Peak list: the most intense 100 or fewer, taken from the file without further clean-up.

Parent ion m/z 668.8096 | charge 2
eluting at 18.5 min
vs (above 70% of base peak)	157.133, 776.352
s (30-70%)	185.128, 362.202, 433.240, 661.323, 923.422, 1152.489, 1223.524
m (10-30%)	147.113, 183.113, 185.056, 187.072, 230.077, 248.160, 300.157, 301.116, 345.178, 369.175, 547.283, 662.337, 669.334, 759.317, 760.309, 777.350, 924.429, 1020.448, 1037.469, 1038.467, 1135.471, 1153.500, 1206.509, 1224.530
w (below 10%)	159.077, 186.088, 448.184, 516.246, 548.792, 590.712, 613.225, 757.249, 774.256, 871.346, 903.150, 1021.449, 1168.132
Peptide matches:
1. IADNFDNNANTK [99%]
Modifications: none
Calculated mass: 1335.6055 Da
Error: -0.6 ppm
Matched intensity: 85%
Precursor neutral mass: 1335.605 Da
Order taken from the database: none
Peak annotations: 147.113 = y1, 248.160 = y2, 362.202 = y3, 433.240 = y4, 547.283 = y5, 661.323 = y6, 776.352 = y7, 923.422 = y8, 1037.469 = y9, 1152.489 = y10, 1223.524 = y11, 185.128 = b2, 300.157 = b3, 345.178 = y3-NH3, 759.317 = y7-NH3, 1020.448 = y9-NH3, 1135.471 = y10-NH3, 1206.509 = y11-NH3, 157.133 = a2, 159.077 = int(AD-CO), 186.088 = int(NA), 187.072 = int(AD), 230.077 = int(DN), 301.116 = int(ADN), 448.184 = int(ADNF), 777.350 = y7 13C, 924.429 = y8 13C, 1021.449 = y9-NH3 13C, 1038.467 = y9 13C, 1153.500 = y10 13C, 1224.530 = y11 13C

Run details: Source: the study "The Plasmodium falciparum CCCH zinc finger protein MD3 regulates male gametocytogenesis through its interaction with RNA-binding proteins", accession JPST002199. BioID proximity labelling in gametocytes, streptavidin enrichment of biotinylated proteins, then LC-MS/MS proteomics. The sample: organism: Plasmodium falciparum. Digestion of the proteins employed trypsin. Ion dissociation was performed by HCD.